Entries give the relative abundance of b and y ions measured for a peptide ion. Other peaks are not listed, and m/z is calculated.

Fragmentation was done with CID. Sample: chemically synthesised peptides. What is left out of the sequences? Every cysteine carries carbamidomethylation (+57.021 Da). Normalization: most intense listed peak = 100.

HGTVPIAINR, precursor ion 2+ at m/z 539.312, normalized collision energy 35
175.119 = 2 "y1"
195.088 = 25 "b2"
289.162 = 2 "y2"
296.135 = 11 "b3"
303.174 = 1 "b6 2+"
338.692 = 1 "b7 2+"
342.214 = 3 "y6 2+"
391.748 = 1 "y7 2+"
395.204 = 31 "b4"
395.235 = 31 "b8 2+"
402.246 = 2 "y3"
442.272 = 2 "y8 2+"
452.256 = 1 "b9 2+"
470.782 = 3 "y9 2+"
492.257 = 3 "b5"
586.367 = 2 "y5"
605.341 = 5 "b6"
676.378 = 3 "b7"
683.420 = 100 "y6"
782.488 = 24 "y7"
789.462 = 3 "b8"
883.536 = 35 "y8"
903.505 = 2 "b9"
940.557 = 35 "y9"

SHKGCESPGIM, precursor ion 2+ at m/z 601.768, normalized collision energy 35
225.098 = 4 "b2"
263.142 = 1 "y2"
320.164 = 1 "y3"
350.148 = 1 "b6 2+"
353.193 = 1 "b3"
393.664 = 1 "b7 2+"
410.215 = 1 "b4"
417.217 = 16 "y4"
442.190 = 1 "b8 2+"
470.701 = 6 "b9 2+"
504.249 = 10 "y5"
527.243 = 100 "b10 2+"
558.252 = 2 "y10 2+"
570.245 = 2 "b5"
633.291 = 1 "y6"
699.288 = 9 "b6"
786.320 = 19 "b7"
793.322 = 1 "y7"
850.343 = 2 "y8"
883.373 = 1 "b8"
940.394 = 3 "b9"
978.438 = 7 "y9"
1053.478 = 3 "b10"
1115.497 = 1 "y10"

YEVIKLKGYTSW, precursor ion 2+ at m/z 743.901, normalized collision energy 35
292.129 = 22 "y2"
293.113 = 100 "b2"
371.182 = 3 "y6 2+"
392.182 = 75 "b3"
393.177 = 22 "y3"
466.284 = 1 "b8 2+"
491.771 = 10 "y8 2+"
505.266 = 30 "b4"
547.816 = 3 "b9 2+"
548.313 = 8 "y9 2+"
556.240 = 12 "y4"
597.848 = 72 "y10 2+"
598.340 = 72 "b10 2+"
613.262 = 14 "y5"
633.361 = 32 "b5"
641.856 = 11 "b11 2+"
662.369 = 13 "y11 2+"
746.445 = 9 "b6"
854.441 = 67 "y7"
874.540 = 29 "b7"
931.561 = 5 "b8"
982.536 = 71 "y8"
1094.625 = 23 "b9"
1095.620 = 59 "y9"
1194.688 = 17 "y10"
1195.672 = 29 "b10"
1282.704 = 9 "b11"
1323.731 = 1 "y11"

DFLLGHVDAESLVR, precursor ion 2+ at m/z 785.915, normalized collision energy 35
263.103 = 19 "b2"
274.187 = 7 "y2"
376.187 = 28 "b3"
387.271 = 4 "y3"
395.209 = 3 "y7 2+"
449.227 = 8 "b8 2+"
474.303 = 22 "y4"
484.745 = 1 "b9 2+"
489.271 = 6 "b4"
513.272 = 30 "y9 2+"
541.783 = 19 "y10 2+"
546.292 = 14 "b5"
549.267 = 3 "b10 2+"
598.325 = 55 "y11 2+"
603.346 = 11 "y5"
649.325 = 4 "b12 2+"
674.383 = 53 "y6"
683.351 = 43 "b6"
698.859 = 2 "b13 2+"
728.401 = 65 "y13 2+"
789.410 = 12 "y7"
888.479 = 60 "y8"
897.446 = 18 "b8"
968.484 = 7 "b9"
1025.537 = 61 "y9"
1082.559 = 100 "y10"
1097.526 = 15 "b10"
1184.558 = 4 "b11"
1195.643 = 23 "y11"
1297.642 = 11 "b12"
1308.727 = 1 "y12"
1396.711 = 27 "b13"